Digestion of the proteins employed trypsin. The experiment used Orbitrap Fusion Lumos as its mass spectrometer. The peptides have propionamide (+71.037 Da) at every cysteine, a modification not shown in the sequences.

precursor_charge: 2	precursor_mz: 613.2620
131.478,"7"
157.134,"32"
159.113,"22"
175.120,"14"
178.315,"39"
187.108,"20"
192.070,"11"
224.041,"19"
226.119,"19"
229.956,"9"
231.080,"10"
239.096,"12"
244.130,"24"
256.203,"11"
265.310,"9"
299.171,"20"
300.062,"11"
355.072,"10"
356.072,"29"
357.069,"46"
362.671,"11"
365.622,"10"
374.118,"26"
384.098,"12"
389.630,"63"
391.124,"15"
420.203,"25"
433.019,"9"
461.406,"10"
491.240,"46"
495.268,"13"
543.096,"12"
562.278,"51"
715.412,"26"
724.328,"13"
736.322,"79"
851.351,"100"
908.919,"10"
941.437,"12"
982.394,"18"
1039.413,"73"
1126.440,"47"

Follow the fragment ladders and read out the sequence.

The neutral mass is 1224.509 Da for the 2+ precursor at m/z 613.2620.

y ladder, starting at 19.018 for water plus a proton, read from the C-terminus:
y1 175.120: +156.102 = R
y3 420.203: +245.083 = a gap that fits A + C(+71.04), or M + N (order open)
y4 491.240: +71.037 = A
y5 562.278: +71.038 = A
y6 736.322: +174.044 = C(+71.04)
y7 851.351: +115.029 = D
y8 982.394: +131.043 = M
y9 1039.413: +57.019 = G
y10 1126.440: +87.027 = S
Last y ion to whole peptide (MH+): 99.08 = V

b ions read from the N-terminal end; the starting point is a proton (1.007):
b2 187.108: +186.101 = a gap that fits S + V (order open)
b3 244.130: +57.022 = G

These singly charged ions give only part of the sequence: VSGMDCAA[245.083 Da]R.

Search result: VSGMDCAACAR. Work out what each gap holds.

245.083 Da is C(pam)A, whose residues add up to 245.083.
Calculated mass 1224.505 Da; observed 1224.509 Da.

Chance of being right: 99%
Fragment ions:
851.351  y7
736.322  y6
1039.413  y9
562.278  y5
1126.440  y10
491.240  y4
420.203  y3
244.130  b3
159.113  a2
187.108  b2
226.119  b3-18
982.394  y8
175.120  y1